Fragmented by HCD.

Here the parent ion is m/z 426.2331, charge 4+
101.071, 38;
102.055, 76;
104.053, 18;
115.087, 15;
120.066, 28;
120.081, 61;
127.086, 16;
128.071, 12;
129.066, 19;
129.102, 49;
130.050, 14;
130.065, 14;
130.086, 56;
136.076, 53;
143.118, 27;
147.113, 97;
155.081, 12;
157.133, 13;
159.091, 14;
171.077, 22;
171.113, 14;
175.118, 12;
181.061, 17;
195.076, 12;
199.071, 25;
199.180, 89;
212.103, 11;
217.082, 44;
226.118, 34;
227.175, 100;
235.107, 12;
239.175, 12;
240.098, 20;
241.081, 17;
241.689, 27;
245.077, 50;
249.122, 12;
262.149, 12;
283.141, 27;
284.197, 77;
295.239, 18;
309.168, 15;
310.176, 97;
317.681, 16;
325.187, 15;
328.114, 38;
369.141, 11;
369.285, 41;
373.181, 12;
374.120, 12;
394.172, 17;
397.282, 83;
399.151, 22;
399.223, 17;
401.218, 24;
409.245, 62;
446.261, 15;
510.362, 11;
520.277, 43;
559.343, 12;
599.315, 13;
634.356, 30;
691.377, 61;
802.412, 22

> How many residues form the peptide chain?
Residues: 15.

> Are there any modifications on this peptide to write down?
No, none.

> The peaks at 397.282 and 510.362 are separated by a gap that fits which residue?
Between the peaks lies a gap of 113.080, matching leucine or isoleucine (L/I), for which the residue mass is 113.084.

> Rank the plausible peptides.
  ILIGIDEEQGPQVYK, 0.98

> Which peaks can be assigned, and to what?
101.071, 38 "immonium Q";
102.055, 76 "immonium E";
104.053, 18 "unassigned";
115.087, 15 "unassigned";
120.066, 28 "unassigned";
120.081, 61 "unassigned";
127.086, 16 "int GP-CO";
128.071, 12 "unassigned";
129.066, 19 "unassigned";
129.102, 49 "y1-H2O";
130.050, 14 "unassigned";
130.065, 14 "unassigned";
130.086, 56 "y1-NH3";
136.076, 53 "immonium Y";
143.118, 27 "int IG-CO";
147.113, 97 "y1";
155.081, 12 "int GP";
157.133, 13 "unassigned";
159.091, 14 "unassigned";
171.077, 22 "unassigned";
171.113, 14 "int IG";
175.118, 12 "unassigned";
181.061, 17 "unassigned";
195.076, 12 "unassigned";
199.071, 25 "unassigned";
199.180, 89 "a2";
212.103, 11 "unassigned";
217.082, 44 "int DE-CO";
226.118, 34 "int PQ";
227.175, 100 "b2";
235.107, 12 "unassigned";
239.175, 12 "unassigned";
240.098, 20 "unassigned";
241.081, 17 "unassigned";
241.689, 27 "unassigned";
245.077, 50 "int DE";
249.122, 12 "unassigned";
262.149, 12 "unassigned";
283.141, 27 "int QGP";
284.197, 77 "int LIG";
295.239, 18 "unassigned";
309.168, 15 "y5-NH3++";
310.176, 97 "y2";
317.681, 16 "y5++";
325.187, 15 "int PQV";
328.114, 38 "unassigned";
369.141, 11 "unassigned";
369.285, 41 "a4";
373.181, 12 "unassigned";
374.120, 12 "int DEE";
394.172, 17 "unassigned";
397.282, 83 "b4";
399.151, 22 "unassigned";
399.223, 17 "int IGID";
401.218, 24 "unassigned";
409.245, 62 "y3";
446.261, 15 "unassigned";
510.362, 11 "b5";
520.277, 43 "y4-NH3";
559.343, 12 "unassigned";
599.315, 13 "unassigned";
634.356, 30 "y5";
691.377, 61 "y6";
802.412, 22 "y7-NH3"

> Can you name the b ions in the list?
b2, b4 and b5.

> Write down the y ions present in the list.
y1, y2, y3, y5 and y6.